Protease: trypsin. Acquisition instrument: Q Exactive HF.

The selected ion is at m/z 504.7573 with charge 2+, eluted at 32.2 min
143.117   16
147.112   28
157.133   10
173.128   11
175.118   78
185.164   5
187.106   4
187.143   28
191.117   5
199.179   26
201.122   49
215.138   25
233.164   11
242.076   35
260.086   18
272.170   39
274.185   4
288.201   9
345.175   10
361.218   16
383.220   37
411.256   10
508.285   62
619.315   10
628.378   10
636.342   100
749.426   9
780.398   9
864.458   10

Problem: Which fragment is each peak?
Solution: 175.118 y1 | 274.185 y2 | 361.218 y3 | 508.285 y4 | 636.342 y5 | 749.426 y6 | 864.458 y7 | 260.086 b3 | 619.315 y5-NH3 | 242.076 b3-H2O | 187.106 SV internal

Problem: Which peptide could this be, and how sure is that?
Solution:
#1 GSDIQFSVR, probability 0.99

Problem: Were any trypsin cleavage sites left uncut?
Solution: No missed sites.